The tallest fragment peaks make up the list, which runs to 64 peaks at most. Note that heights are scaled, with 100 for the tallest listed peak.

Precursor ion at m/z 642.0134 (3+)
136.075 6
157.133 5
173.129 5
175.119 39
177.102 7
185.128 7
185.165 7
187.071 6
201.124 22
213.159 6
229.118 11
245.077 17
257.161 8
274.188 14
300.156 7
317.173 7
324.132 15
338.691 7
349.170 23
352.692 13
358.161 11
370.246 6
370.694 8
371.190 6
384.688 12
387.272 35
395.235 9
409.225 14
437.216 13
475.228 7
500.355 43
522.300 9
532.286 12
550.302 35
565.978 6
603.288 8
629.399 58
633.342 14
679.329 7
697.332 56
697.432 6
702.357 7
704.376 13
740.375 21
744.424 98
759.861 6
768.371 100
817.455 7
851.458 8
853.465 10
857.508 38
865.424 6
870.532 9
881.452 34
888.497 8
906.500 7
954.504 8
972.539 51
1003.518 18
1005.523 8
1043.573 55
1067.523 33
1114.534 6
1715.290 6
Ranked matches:
  (cam)-EHLLM(ox)ALADLDELLVR, fairly confident, 85%
Modifications: carbamidomethylation on the N-terminus and oxidation on M5
Monoisotopic mass: 1923.0135 Da
Explained intensity: 85%
Cleavages seen: 15 of 15
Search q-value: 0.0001
Neutral mass: 1923.018 Da
Fragment matches:
m/z 157.133: internal AL-CO
m/z 175.119: y1
m/z 185.128: internal AL
m/z 185.165: internal LV-CO
m/z 187.071: b1
m/z 201.124: internal DL-CO
m/z 213.159: internal LV
m/z 229.118: internal DL
m/z 245.077: internal DE
m/z 257.161: y2-NH3
m/z 274.188: y2
m/z 300.156: internal LAD
m/z 324.132: b2
m/z 349.170: b5++
m/z 358.161: internal LDE
m/z 370.246: y3-NH3
m/z 371.190: internal ALAD
m/z 384.688: b6++
m/z 387.272: y3
m/z 409.225: a3
m/z 437.216: b3
m/z 500.355: y4
m/z 522.300: a4
m/z 532.286: b4-H2O
m/z 550.302: b4
m/z 629.399: y5
m/z 679.329: b5-H2O
m/z 697.332: b5
m/z 704.376: b6-CH4SO
m/z 740.375: a6
m/z 744.424: y6
m/z 768.371: b6
m/z 817.455: b7-CH4SO
m/z 853.465: a7
m/z 857.508: y7
m/z 881.452: b7
m/z 888.497: b8-CH4SO
m/z 972.539: y8
m/z 1003.518: b9-CH4SO
m/z 1043.573: y9
m/z 1067.523: b9

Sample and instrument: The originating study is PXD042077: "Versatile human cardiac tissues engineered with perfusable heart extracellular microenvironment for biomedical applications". Material from Sus scrofa domesticus was analysed. Decellularized porcine heart extracellular matrix (HEM) hydrogel, used as a scaffold for engineered human cardiac tissues, was profiled by bottom-up proteomics. The design tests reproducibility across production batches from one donor (A#1–A#3) and across different donor hearts (A, B, C). Porcine hearts decellularized and processed to ECM hydrogel; bottom-up proteomics digestion; LC-MS/MS on Q Exactive HF. Sample conditions: material: decellularized heart extracellular matrix hydrogel. Digestion of the proteins employed trypsin. MS/MS on Q Exactive HF, fragmentation by HCD.